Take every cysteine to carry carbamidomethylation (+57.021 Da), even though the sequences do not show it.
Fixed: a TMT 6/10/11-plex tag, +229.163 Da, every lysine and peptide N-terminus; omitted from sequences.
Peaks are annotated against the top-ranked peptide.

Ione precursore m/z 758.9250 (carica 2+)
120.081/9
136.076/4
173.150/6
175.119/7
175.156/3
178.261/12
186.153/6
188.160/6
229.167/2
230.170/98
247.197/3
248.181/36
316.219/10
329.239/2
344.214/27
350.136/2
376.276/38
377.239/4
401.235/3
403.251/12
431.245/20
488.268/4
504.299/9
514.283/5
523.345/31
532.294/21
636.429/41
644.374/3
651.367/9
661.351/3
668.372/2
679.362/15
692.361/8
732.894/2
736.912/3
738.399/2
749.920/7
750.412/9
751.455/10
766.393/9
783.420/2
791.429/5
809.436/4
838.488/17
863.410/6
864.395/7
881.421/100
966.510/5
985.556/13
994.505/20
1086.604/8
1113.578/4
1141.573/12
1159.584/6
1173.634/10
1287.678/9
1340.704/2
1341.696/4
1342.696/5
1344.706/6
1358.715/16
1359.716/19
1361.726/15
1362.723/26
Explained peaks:
- 120.081: immonium F
- 230.170: tag ion
- 316.219: a1
- 344.214: b1
- 350.136: int(FSD)
- 376.276: y1
- 403.251: a2
- 431.245: b2
- 504.299: a3
- 514.283: b3-18
- 523.345: y2
- 532.294: b3
- 636.429: y3
- 651.367: a4
- 661.351: b4-18
- 679.362: b4
- 738.399: a5
- 749.920: p-18^2+
- 750.412: p-17^2+
- 751.455: y4
- 766.393: b5
- 838.488: y5
- 863.410: b6-18
- 864.395: b6-17
- 881.421: b6
- 966.510: a7
- 985.556: y6
- 994.505: b7
- 1086.604: y7
- 1113.578: a8
- 1141.573: b8
- 1173.634: y8
Hits:
#1 NSTFSDIFK, probability 0.99
Formula: C64[13C]8H111N13[15N]2O20; Calculated monoisotopic mass: 1515.8339 Da; Bonds covered: 8 of 8; Species: Cricetulus griseus; Order not shown by the fragments: none

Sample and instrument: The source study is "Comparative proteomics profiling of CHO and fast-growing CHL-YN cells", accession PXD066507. Sample species: Cricetulus griseus. Peptides were produced with trypsin as the protease. For these measurements the instrument was Orbitrap Fusion Lumos and fragmentation was done by HCD.